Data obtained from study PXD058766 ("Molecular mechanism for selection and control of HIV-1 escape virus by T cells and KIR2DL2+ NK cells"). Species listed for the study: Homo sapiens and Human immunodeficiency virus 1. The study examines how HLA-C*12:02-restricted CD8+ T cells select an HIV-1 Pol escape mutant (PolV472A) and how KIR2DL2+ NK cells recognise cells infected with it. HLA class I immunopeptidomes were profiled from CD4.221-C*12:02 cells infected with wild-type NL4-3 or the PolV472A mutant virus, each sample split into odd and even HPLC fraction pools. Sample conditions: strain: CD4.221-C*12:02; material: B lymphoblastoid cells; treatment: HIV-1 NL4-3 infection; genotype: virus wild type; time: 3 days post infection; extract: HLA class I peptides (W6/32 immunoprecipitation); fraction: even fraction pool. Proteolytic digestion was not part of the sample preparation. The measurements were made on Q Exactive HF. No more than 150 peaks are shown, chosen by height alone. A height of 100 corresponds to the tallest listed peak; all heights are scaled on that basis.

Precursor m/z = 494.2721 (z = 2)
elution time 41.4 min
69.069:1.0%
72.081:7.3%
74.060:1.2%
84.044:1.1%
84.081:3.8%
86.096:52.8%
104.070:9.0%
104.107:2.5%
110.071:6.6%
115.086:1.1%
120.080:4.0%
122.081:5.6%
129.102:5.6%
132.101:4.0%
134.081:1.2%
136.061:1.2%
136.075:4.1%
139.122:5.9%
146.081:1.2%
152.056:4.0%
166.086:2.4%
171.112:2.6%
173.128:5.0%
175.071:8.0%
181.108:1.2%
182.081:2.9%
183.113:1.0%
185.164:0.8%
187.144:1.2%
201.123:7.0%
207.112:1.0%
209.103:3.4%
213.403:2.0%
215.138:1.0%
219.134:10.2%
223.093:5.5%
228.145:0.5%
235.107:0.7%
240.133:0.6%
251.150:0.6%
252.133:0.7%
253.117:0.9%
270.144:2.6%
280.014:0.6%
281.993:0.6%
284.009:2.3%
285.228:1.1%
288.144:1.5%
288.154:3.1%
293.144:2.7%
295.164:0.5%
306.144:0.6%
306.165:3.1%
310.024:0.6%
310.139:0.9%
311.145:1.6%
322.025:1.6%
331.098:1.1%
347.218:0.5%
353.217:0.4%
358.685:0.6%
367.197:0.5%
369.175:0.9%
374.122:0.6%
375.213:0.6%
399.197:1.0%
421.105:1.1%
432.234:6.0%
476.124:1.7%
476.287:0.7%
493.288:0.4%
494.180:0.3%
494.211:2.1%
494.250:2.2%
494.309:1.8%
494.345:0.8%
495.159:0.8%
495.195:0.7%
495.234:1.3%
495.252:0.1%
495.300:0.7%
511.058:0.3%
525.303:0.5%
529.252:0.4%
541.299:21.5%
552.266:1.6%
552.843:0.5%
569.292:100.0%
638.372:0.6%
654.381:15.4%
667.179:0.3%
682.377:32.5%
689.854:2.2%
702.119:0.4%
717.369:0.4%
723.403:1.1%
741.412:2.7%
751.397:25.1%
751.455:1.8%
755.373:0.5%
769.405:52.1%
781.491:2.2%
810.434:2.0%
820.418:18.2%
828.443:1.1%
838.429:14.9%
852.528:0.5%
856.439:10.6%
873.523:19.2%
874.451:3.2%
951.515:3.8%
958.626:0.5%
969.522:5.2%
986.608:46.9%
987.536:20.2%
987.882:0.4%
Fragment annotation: 132.10 (y1), 219.13 (y2), 306.17 (y3), 228.15 (b2), 375.21 (b3), 432.23 (b4), 569.29 (b5), 682.38 (b6), 769.41 (b7), 856.44 (b8), 201.12 (y2-H2O), 288.15 (y3-H2O), 552.27 (b5-NH3), 751.40 (b7-H2O), 838.43 (b8-H2O), 347.22 (a3), 541.30 (a5), 654.38 (a6), 741.41 (a7), 828.44 (a8), 987.54 (precursor), 175.07 (internal SS), 251.15 (internal HI), 86.10 (immonium L/I), 110.07 (immonium H), 120.08 (immonium F)
Likeliest peptide: RAFGHISSL - confident, 99%
Theoretical neutral mass: 986.5298 Da | Matched intensity: 63% | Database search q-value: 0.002 | Protein match: Zinc finger protein 514 (ZNF514, Q96K75) | Organism: Homo sapiens